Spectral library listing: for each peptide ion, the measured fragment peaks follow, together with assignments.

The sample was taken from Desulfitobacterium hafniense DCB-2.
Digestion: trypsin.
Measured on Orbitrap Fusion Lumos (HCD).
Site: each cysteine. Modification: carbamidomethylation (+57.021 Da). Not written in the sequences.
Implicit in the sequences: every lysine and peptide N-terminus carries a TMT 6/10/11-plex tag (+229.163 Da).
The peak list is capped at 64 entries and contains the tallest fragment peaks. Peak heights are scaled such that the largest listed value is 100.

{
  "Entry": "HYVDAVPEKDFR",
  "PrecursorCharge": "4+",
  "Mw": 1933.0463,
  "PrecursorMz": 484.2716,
  "ms2": [[322.189, 100, "y2+"], [367.231, 94, "b1+"], [136.076, 72, "immonium Y"], [372.700, 50, "b4++"], [230.171, 46, "whole tag"], [699.391, 44, "int(PEKD)"], [510.790, 42, "y6++"], [744.392, 40, "b4+"], [530.295, 38, "b2+"], [238.083, 26], [175.120, 25, "y1+"], [339.236, 18, "a1+"], [815.429, 17, "b5+"], [301.188, 16], [617.421, 16], [1020.572, 13, "y6+"], [110.072, 12, "immonium H"], [120.081, 11, "immonium F"], [210.088, 11], [265.651, 10, "b2++"], [620.364, 10, "int(KDF)"], [653.357, 9, "y9++"], [863.445, 9], [595.843, 9, "y8++"], [730.506, 8], [305.162, 8, "y2-NH3+"], [810.419, 8], [473.295, 8, "int(KD)"], [563.342, 8], [450.257, 8], [502.301, 8, "a2+"], [170.122, 7], [176.160, 7], [376.278, 7], [602.338, 7, "int(EKD)"], [158.093, 7, "y1-NH3+"], [546.384, 7], [862.445, 7], [350.199, 6], [462.263, 6, "y5++"], [689.385, 6], [184.119, 6, "b1++"], [251.654, 6], [706.411, 6], [865.456, 6], [623.354, 6], [724.423, 6], [646.365, 6], [235.145, 6], [629.362, 5, "b3+"], [984.525, 5], [199.109, 5], [159.077, 5, "int(DA-CO)"], [190.098, 5], [178.252, 5], [535.347, 5], [408.219, 5, "b5++"], [869.497, 5], [351.168, 4], [187.072, 4, "int(DA)"], [143.119, 4], [508.254, 4], [286.141, 4, "int(VDA)"], [156.078, 4]]
}
How sure: 0.99

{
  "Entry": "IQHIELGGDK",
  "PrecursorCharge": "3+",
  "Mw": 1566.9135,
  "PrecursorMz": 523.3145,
  "ms2": [[471.316, 100, "b2+"], [608.376, 87, "b3+"], [605.349, 65, "y4+"], [304.692, 48, "b3++"], [110.072, 41, "immonium H"], [718.434, 34, "y5+"], [376.278, 32, "y1+"], [230.171, 29, "whole tag"], [847.477, 27, "y6+"], [290.694, 23], [580.381, 23, "a3+"], [425.756, 22, "b5++"], [343.256, 20, "b1+"], [548.328, 16, "y3+"], [829.466, 10, "y6-H2O+"], [361.234, 10, "b4++"], [347.236, 8], [888.523, 8], [215.140, 7, "int(IE-CO)"], [315.261, 7, "a1+"], [491.306, 7, "y2+"], [175.120, 7], [887.525, 6], [443.321, 6, "a2+"], [243.135, 6, "int(IE)"], [850.503, 4, "b5+"], [721.460, 4, "b4+"], [360.283, 4], [644.412, 4], [643.409, 3], [411.758, 3], [960.561, 3, "y7+"], [282.181, 3], [282.696, 2], [456.341, 2], [470.313, 2], [743.481, 2], [564.386, 2], [197.129, 2], [704.398, 2], [642.406, 2], [703.402, 2], [223.156, 2, "int(HI-CO)"], [362.184, 2], [607.372, 2], [872.533, 2], [225.124, 1, "int(IE-H2O)"], [178.252, 1], [176.161, 1], [158.093, 1], [482.298, 1, "b6++"], [221.104, 1], [330.272, 1], [591.350, 1, "b3-NH3+"], [188.161, 1], [693.465, 1, "a4+"], [702.400, 1], [313.246, 1], [604.346, 1], [175.157, 1], [251.152, 1, "int(HI)"], [296.178, 1, "b3-NH3++"], [569.426, 1], [173.150, 1]]
}
How sure: 0.99

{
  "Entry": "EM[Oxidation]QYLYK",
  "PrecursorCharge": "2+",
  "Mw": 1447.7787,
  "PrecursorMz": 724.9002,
  "ms2": [[692.902, 100, "prec-CH4SO++"], [230.171, 34, "whole tag"], [1227.669, 26], [539.343, 22, "y2+"], [1226.671, 21], [733.377, 21, "b4-CH4SO+"], [359.215, 20, "b1+"], [846.461, 18, "b5-CH4SO+"], [331.220, 18, "a1+"], [570.312, 17, "b3-CH4SO+"], [650.376, 17], [376.278, 17, "y1+"], [652.427, 15, "y3+"], [1230.677, 13], [1026.588, 12, "y6-CH4SO+"], [815.492, 12, "y4+"], [1229.678, 12], [649.883, 12], [705.382, 10], [442.253, 8, "b2-CH4SO+"], [1009.526, 8, "b6-CH4SO+"], [1155.632, 7], [943.551, 6, "y5+"], [717.390, 6], [273.214, 6], [542.317, 6], [818.466, 5], [593.354, 4], [926.525, 4, "y5-NH3+"], [797.376, 4, "b4+"], [188.161, 4], [608.328, 4], [516.302, 3], [634.311, 3, "b3+"], [910.460, 3, "b5+"], [459.279, 3], [679.366, 3], [375.168, 3], [981.531, 3], [1027.535, 3], [684.390, 3], [1209.650, 3], [1291.667, 3], [1141.624, 2], [414.258, 2], [212.104, 2], [506.252, 2, "b2+"], [136.076, 2, "immonium Y"], [683.897, 2], [176.161, 2], [1069.594, 2], [186.154, 2], [769.381, 2, "a4+"], [606.316, 2, "a3+"], [1290.668, 2], [622.344, 2], [230.177, 2], [1212.656, 2], [173.150, 1], [657.863, 1], [707.434, 1], [955.515, 1], [756.418, 1], [301.245, 1]]
}
How sure: 0.99